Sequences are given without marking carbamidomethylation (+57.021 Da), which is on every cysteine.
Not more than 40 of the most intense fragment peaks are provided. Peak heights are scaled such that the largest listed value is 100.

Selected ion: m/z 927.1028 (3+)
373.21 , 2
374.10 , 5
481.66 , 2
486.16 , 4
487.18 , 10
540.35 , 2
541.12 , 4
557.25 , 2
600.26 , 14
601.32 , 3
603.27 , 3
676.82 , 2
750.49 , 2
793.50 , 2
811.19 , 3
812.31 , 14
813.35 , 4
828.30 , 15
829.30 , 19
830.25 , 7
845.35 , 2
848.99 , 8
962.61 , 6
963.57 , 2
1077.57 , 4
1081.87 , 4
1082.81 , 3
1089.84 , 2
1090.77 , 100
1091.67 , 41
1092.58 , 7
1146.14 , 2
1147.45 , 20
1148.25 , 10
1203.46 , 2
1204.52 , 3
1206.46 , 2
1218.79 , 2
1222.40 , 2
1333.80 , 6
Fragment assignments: 603.27 -> y7+; 481.66 -> y10++; 1077.57 -> y11+; 676.82 -> y13++; 848.99 -> y16++; 1090.77 -> y20++; 1147.45 -> y21++; 374.10 -> b4+; 487.18 -> b5+; 600.26 -> b6+; 601.32 -> b6+ isotope
Suggested sequence: [Carbamyl]-ASGDLIPWTVSEQFQDPDFGGLSGGR
Probability: 40%

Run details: The study covers Homo sapiens and Mus musculus. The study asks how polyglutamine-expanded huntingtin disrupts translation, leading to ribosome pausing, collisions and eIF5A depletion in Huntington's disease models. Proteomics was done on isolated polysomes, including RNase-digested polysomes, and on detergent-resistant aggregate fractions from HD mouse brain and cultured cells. Sample details: method: CID, ion trap MS/MS peak list (MaxQuant). Proteins were subjected to digestion with trypsin. Low-resolution MS/MS; allow 0.5 m/z on fragment masses.